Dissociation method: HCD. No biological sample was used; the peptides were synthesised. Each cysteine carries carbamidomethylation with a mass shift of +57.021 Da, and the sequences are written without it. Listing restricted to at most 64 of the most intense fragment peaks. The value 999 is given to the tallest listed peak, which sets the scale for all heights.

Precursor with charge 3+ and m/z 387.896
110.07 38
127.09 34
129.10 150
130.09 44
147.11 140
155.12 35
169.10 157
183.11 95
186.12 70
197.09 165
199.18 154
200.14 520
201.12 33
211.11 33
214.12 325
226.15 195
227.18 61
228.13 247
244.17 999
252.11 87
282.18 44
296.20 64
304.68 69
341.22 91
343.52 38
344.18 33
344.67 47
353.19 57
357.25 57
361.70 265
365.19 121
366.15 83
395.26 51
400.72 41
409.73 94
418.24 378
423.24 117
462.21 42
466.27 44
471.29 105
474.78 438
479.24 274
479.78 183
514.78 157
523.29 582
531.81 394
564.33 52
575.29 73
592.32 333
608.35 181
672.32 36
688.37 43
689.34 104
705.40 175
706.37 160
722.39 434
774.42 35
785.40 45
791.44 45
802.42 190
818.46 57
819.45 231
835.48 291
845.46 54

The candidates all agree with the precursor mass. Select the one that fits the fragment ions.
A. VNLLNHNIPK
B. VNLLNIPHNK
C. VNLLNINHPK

A, that is, VNLLNHNIPK.

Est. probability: 99%
Peak annotations:
- 110.07: Imm-H
- 129.10: y1-H2O
- 130.09: y1-NH3
- 147.11: y1
- 186.12: a2
- 197.09: b2-NH3
- 199.18: int. LL-CO
- 200.14: int. NL-CO
- 214.12: b2
- 226.15: y2-H2O
- 227.18: int. LL
- 228.13: int. NL
- 244.17: y2
- 252.11: int. NH
- 304.68: y5^2
- 341.22: int. NLL
- 353.19: y6-NH3^2
- 357.25: y3
- 361.70: y6^2
- 365.19: int. LNH
- 366.15: int. NHN
- 409.73: y7-NH3^2
- 418.24: y7^2
- 466.27: y8-NH3^2
- 471.29: y4
- 474.78: y8^2
- 479.24: int. LNHN
- 523.29: y9-NH3^2
- 531.81: y9^2
- 608.35: y5
- 722.39: y6
- 818.46: y7-NH3
- 835.48: y7